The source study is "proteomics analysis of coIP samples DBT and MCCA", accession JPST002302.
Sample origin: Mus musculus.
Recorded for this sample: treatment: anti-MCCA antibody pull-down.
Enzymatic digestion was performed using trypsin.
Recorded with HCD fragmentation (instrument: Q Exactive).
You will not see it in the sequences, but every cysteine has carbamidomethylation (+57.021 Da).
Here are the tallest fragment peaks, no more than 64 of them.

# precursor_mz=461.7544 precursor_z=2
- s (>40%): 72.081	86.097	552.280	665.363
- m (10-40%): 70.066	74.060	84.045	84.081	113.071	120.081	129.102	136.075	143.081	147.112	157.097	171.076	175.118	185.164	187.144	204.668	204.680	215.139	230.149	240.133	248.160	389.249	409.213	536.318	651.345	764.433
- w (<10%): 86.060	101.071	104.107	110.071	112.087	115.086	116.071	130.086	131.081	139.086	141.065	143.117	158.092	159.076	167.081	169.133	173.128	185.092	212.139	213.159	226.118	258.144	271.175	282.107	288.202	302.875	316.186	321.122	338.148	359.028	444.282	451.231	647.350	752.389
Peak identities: 175.12 is y1 +R | 338.15 is y2 +M(+31.99) | 451.23 is y3 +L | 552.28 is y4 +T | 665.36 is y5 +L | 764.43 is y6 +V | 159.08 is b2 +GT | 258.14 is b3 +V | 158.09 is y1-NH3 | 321.12 is y2-NH3 | 647.35 is y5-H2O | 141.07 is b2-H2O | 240.13 is b3-H2O | 131.08 is a2 | 230.15 is a3 | 185.16 is int. VL-CO | 187.14 is int. LT-CO | 213.16 is int. VL | 215.14 is int. LT | 72.08 is immonium V | 74.06 is immonium T | 86.10 is immonium L/I | 112.09 is immonium R-NH3
Best candidate: GTVLTLM(+31.99)R, 90%
Modifications: dioxidation on M7
Theoretical neutral mass: 921.4954 Da
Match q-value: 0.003
Taxon: Mus musculus
Precursor neutral mass: 921.494 Da